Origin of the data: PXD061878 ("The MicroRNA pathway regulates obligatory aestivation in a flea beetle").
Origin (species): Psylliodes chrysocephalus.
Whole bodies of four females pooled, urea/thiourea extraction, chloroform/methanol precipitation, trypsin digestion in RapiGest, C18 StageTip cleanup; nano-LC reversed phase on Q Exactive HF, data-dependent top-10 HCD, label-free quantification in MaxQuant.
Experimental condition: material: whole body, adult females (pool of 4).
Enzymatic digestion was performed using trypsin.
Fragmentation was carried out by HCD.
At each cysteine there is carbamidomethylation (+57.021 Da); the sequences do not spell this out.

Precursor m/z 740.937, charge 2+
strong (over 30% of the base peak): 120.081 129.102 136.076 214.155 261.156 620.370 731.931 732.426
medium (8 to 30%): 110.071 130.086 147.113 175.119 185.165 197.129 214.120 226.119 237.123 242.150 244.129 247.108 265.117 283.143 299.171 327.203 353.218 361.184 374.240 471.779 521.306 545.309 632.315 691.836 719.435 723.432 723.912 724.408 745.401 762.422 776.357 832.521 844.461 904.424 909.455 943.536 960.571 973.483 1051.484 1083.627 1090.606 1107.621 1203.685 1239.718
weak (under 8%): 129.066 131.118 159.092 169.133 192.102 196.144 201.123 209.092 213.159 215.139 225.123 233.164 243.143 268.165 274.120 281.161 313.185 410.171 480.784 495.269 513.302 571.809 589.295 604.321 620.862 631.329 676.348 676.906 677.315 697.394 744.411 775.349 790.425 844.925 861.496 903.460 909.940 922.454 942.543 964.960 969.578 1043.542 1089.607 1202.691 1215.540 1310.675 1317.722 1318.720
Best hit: QIGVNHIVVFINK
Match probability: 99%
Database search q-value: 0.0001
Taxon: Psylliodes chrysocephalus
Peak labels: 732.426 [parent-NH3^2], 261.156 [y2], 731.931 [parent-H2O^2], 129.102 [y1-H2O], 214.155 [a2], 120.081 [imm(F)], 620.370 [y5], 147.113 [y1], 943.536 [b9-NH3], 521.306 [y4], 374.240 [y3], 844.461 [b8-NH3], 1090.606 [b10-NH3], 244.129 [y2-NH3], 719.435 [y6], 214.120 [VN internal], 1239.718 [y11], 632.315 [b6-NH3], 130.086 [y1-NH3], 745.401 [b7-NH3], 242.150 [b2], 1083.627 [y9], 185.165 [IV-CO internal], 960.571 [b9], 110.071 [imm(H)], 762.422 [b7], 545.309 [b10-H2O^2], 1107.621 [b10], 299.171 [b3], 832.521 [y7], 471.779 [b9-H2O^2], 1203.685 [b11-NH3], 243.143 [y2-H2O], 213.159 [IV internal], 969.578 [y8], 744.411 [b7-H2O], 861.496 [b8], 942.543 [b9-H2O], 1089.607 [b10-H2O], 676.906 [y12^2], 631.329 [b6-H2O], 281.161 [b3-H2O], 1202.691 [b11-H2O], 480.784 [b9^2], 1318.720 [b12-NH3 iso1], 1317.722 [b12-NH3], 225.123 [b2-NH3]